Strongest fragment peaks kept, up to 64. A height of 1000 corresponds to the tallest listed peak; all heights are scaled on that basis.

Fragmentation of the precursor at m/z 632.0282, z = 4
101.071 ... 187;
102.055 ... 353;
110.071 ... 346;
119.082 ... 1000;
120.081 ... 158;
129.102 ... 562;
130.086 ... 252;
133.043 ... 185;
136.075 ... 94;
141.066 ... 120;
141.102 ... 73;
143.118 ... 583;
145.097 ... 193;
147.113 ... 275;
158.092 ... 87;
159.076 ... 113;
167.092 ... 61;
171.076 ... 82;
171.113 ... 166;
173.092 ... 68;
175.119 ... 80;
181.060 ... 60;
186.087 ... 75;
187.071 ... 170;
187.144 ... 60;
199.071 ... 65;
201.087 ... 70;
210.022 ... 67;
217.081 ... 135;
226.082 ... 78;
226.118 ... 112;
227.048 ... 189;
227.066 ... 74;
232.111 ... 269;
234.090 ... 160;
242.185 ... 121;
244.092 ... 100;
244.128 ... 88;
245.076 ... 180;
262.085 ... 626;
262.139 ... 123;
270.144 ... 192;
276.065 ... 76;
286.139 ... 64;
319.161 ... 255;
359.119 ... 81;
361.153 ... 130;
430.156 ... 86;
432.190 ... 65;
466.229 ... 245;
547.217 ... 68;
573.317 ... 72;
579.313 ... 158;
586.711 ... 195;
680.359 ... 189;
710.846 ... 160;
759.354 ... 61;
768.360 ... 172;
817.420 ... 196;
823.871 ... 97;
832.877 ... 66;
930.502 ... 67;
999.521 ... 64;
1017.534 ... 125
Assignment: TC(cam)VADENAEN(deam)C(cam)DKSIHTLFGDK
Confidence: 98%
Runners-up: none in contention
Formula: C103H161N29O41S2
Monoisotopic mass: 2524.0846 Da
Matched intensity: 52%
Precursor neutral mass: 2524.084 Da
What each peak is:
mz,ion
102.055,E immonium
110.071,H immonium
120.081,F immonium
129.102,y1-H2O
130.086,y1-NH3
133.043,C(cam) immonium
147.113,y1
234.090,a2
244.128,y2-H2O
262.085,b2
262.139,y2
286.139,internal-VAD
319.161,y3
359.119,internal-DEN
361.153,b3
430.156,internal-ADEN
432.190,b4
466.229,y4
547.217,b5
573.317,y10^2
579.313,y5
680.359,y6
710.846,y12^2
759.354,y13-H2O^2
768.360,y13^2
817.420,y7
823.871,y14-H2O^2
832.877,y14^2
930.502,y8
999.521,y9-H2O
1017.534,y9

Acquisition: The material is from Rattus norvegicus. Experimental condition: method: nanoLC-MS/MS, data-dependent acquisition, label-free. The digesting enzyme was trypsin.